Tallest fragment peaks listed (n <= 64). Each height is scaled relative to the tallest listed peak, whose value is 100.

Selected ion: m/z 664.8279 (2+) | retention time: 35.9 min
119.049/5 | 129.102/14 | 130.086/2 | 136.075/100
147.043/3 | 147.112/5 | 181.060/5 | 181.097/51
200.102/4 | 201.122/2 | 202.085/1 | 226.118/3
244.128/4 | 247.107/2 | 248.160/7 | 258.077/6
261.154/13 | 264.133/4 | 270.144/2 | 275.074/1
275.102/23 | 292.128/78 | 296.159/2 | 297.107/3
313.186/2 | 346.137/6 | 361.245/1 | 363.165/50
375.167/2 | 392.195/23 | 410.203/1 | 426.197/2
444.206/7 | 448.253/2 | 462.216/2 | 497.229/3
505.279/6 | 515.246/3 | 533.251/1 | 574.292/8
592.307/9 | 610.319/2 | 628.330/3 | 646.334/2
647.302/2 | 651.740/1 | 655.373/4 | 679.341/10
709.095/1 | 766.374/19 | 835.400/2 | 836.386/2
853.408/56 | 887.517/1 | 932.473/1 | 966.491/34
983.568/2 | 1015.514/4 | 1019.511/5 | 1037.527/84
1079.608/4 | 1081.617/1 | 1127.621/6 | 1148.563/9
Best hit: YQALSSSSIMNK [99%]
Modified residues: none; Molecular formula: C56H93N15O20S; Calculated monoisotopic mass: 1327.6442 Da; Precursor mass error: -2.2 ppm; Explained intensity: 78%; Cleavages seen: 10 of 11; Organism: Homo sapiens; Observed mass: 1327.641 Da; Order taken from the database: Y1-Q2
Peak labels: 129.102 = y1-H2O; 130.086 = y1-NH3; 136.075 = Y immonium; 147.112 = y1; 200.102 = int. QA; 201.122 = int. LS; 244.128 = y2-NH3; 261.154 = y2; 264.133 = a2; 275.102 = b2-NH3; 292.128 = b2; 313.186 = int. QAL; 346.137 = b3-NH3; 363.165 = b3; 375.167 = y3-NH3; 392.195 = y3; 505.279 = y4; 592.307 = y5; 679.341 = y6; 766.374 = y7; 835.400 = y8-H2O; 836.386 = y8-NH3; 853.408 = y8; 966.491 = y9; 1019.511 = y10-H2O; 1037.527 = y10; 1148.563 = y11-NH3

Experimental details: Sample origin: Homo sapiens. The fragmentation method was HCD.